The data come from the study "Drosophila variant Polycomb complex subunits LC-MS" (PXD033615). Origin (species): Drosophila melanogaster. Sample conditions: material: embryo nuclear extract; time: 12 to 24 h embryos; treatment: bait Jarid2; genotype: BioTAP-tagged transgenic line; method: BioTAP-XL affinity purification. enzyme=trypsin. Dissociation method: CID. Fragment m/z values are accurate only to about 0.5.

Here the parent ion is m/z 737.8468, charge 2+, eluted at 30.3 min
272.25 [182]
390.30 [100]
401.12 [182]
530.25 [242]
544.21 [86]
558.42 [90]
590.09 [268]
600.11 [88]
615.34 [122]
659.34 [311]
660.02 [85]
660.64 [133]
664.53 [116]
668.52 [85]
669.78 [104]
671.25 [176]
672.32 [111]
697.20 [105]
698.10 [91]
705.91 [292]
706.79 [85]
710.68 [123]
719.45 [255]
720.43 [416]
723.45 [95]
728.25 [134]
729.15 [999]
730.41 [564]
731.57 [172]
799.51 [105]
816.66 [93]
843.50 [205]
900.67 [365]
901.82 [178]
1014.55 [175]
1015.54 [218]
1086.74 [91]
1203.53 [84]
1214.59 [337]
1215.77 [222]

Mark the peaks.
729.15 [prec-H2O++]; 730.41 [y6+]; 900.67 [y8+]; 1214.59 [y11+]; 659.34 [y5+]; 530.25 [y4+]; 1215.77 [y11+ iso1]; 843.50 [y7+]; 272.25 [y2+]; 901.82 [y8+ iso1]; 1014.55 [y9+]; 731.57 [y6+ iso1]; 615.34 [b6-NH3+]; 799.51 [b8-NH3+]; 390.30 [b3+]; 558.42 [b5-NH3+]; 1203.53 [b11+]

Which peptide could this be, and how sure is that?
IM[+15.9949]EANGLAEEEPR (99%)

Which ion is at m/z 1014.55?
m/z 1014.55 is y9+: the last 9 residues (NGLAEEEPR), charge 1+.

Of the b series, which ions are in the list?
b3 and b11.

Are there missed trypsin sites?
None.